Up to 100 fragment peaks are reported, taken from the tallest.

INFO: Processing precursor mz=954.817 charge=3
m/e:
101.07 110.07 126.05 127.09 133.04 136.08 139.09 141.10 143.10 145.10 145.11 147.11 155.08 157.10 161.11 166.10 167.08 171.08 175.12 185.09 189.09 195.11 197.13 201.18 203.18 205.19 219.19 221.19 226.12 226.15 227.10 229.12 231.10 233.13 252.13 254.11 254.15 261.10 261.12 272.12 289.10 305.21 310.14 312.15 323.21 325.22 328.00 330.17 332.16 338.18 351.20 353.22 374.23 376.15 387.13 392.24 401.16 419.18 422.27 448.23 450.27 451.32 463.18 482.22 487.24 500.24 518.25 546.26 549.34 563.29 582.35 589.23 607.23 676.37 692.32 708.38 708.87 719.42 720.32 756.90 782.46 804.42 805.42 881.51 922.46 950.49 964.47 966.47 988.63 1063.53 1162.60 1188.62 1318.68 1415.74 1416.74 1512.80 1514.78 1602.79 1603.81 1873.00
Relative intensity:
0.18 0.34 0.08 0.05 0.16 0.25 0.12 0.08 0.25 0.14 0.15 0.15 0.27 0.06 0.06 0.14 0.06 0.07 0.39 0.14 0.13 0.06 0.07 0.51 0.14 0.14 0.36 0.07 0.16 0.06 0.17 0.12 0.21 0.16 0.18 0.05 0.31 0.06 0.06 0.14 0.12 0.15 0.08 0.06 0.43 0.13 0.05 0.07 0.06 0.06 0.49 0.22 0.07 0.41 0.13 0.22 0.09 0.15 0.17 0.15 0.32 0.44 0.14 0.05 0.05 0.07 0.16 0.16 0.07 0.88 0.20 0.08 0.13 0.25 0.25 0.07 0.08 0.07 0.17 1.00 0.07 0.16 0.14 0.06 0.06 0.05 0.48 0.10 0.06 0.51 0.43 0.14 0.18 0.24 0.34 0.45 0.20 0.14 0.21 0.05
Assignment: TSTEVLPYDSSGIPPGVVVC(+57.02)QLPQYR, confident, 99%
Bonds covered: 13 of 25; Source protein: F-box only protein 50 (F2X8D1); Taxon: Ctenopharyngodon idella; Stretches of unproven order: T1-S2, T3-E4, L6-I13, G16-V17, C20-Q21, P23-Q24
Fragment ions:
m/z 101.07: imm Q
m/z 133.04: imm C(cam)
m/z 136.08: imm Y
m/z 171.08: b2-H2O
m/z 175.12: y1
m/z 189.09: b2
m/z 252.13: int PPG
m/z 254.15: int PGV
m/z 272.12: b3-H2O
m/z 312.15: int TEV-H2O
m/z 330.17: int TEV
m/z 338.18: y2
m/z 351.20: int PPGV
m/z 353.22: int PGVV
m/z 376.15: int PYD
m/z 401.16: b4-H2O
m/z 419.18: b4
m/z 448.23: y3-H2O
m/z 450.27: int PPGVV
m/z 463.18: int PYDS
m/z 500.24: b5-H2O
m/z 518.25: b5
m/z 546.26: y4-NH3
m/z 549.34: int PPGVVV
m/z 563.29: y4
m/z 607.23: int PYDSSG
m/z 676.37: y5
m/z 708.38: y12²⁺
m/z 756.90: y13²⁺
m/z 964.47: y7
m/z 1063.53: y8
m/z 1162.60: y9
m/z 1318.68: y11
m/z 1415.74: y12
m/z 1416.74: y12 M+1
m/z 1512.80: y13

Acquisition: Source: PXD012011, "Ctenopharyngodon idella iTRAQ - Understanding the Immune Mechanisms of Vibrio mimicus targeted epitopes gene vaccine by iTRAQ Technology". The sample was prepared from Ctenopharyngodon idella. Peptides were generated by digestion with trypsin. The mass spectrometer was Q Exactive.